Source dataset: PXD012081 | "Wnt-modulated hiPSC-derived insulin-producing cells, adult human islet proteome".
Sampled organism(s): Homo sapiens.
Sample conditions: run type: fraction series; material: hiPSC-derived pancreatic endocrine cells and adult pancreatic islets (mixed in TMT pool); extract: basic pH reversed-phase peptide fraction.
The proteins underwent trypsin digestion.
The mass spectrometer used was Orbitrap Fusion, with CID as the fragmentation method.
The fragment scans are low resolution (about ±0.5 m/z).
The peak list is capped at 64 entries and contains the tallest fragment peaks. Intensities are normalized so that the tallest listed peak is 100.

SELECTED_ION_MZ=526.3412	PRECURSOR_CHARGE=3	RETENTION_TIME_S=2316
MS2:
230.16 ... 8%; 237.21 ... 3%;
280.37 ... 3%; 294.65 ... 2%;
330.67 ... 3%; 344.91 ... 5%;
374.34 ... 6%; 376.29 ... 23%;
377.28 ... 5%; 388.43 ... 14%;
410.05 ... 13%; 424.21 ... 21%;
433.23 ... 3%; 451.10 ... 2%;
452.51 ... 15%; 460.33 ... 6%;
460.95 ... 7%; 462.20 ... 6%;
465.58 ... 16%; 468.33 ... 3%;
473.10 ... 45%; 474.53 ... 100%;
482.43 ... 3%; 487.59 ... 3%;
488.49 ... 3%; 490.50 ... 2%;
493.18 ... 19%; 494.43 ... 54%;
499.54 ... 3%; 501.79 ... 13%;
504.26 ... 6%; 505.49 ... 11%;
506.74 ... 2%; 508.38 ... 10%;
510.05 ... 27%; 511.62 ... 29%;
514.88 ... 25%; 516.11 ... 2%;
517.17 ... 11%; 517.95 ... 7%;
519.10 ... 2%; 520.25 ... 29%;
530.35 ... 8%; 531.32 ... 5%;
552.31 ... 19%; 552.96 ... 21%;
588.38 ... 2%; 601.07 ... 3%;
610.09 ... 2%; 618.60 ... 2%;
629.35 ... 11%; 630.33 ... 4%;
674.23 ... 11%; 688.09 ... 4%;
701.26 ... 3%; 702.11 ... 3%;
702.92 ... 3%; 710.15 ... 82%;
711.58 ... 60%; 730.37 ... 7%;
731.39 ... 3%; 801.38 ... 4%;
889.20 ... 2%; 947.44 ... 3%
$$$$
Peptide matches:
- (tmt)-K(tmt)TSATVGPK(tmt) picked at isotope +1 (confidence 90%)
- (tmt)-TSVITLLFPK(tmt) (confidence 5%)
Modifications: a TMT 6/10/11-plex tag on the N-terminus, a TMT 6/10/11-plex tag on K1 and a TMT 6/10/11-plex tag on K9
Elemental formula: C62[13C]12H129N14[15N]3O19
Bond coverage: 6 of 8
Stretches of unproven order: K1-S3
Assignments for the first candidate: y1 376.29; y1 isotope 377.28; b3++ 388.43; b4++ 424.21; y2 473.10; b5++ 474.53; b6-H2O++ 514.88; parent-H2O+++ 520.25; y3 530.35; b7++ 552.31; b8++ 601.07; y4 629.35; y4 isotope 630.33; y5 730.37; y5 isotope 731.39; y6 801.38; b5 947.44